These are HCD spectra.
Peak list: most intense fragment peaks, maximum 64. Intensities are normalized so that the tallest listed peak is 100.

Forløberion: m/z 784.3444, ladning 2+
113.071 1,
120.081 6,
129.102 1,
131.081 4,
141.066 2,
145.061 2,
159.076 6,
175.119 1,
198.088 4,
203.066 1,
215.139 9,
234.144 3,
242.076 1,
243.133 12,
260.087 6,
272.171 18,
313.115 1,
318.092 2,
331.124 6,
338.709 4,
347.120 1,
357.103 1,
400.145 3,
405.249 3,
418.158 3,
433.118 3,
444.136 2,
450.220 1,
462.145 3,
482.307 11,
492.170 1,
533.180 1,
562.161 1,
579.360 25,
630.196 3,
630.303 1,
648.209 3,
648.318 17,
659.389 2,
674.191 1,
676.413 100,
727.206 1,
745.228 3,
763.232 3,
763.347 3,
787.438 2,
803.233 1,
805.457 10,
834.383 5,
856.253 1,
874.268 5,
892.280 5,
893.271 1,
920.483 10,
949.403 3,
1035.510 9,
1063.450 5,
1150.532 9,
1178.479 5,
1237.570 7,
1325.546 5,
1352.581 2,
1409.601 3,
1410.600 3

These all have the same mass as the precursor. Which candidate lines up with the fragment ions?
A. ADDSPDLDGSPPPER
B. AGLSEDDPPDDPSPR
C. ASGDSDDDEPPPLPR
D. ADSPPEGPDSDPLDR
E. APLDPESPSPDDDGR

C
b and y ions matched: 1 for A, 2 for B, 19 for C, 1 for D and 1 for E.

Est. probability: 99%
Labelled peaks: 175.12 (y1) | 272.17 (y2) | 482.31 (y4) | 579.36 (y5) | 676.41 (y6) | 805.46 (y7) | 920.48 (y8) | 1035.51 (y9) | 1150.53 (y10) | 1237.57 (y11) | 1352.58 (y12) | 1409.60 (y13) | 159.08 (b2) | 331.12 (b4) | 418.16 (b5) | 533.18 (b6) | 648.21 (b7) | 763.23 (b8) | 892.28 (b9) | 659.39 (y6-NH3) | 787.44 (y7-H2O) | 141.07 (b2-H2O) | 198.09 (b3-H2O) | 313.12 (b4-H2O) | 400.15 (b5-H2O) | 630.20 (b7-H2O) | 745.23 (b8-H2O) | 874.27 (b9-H2O) | 131.08 (a2) | 145.06 (internal SG) | 203.07 (internal DS) | 242.08 (internal SGD-H2O) | 260.09 (internal SGD) | 318.09 (internal DSD) | 347.12 (internal SGDS) | 405.25 (internal PPPL) | 433.12 (internal DSDD) | 1410.60 (y13 M+1)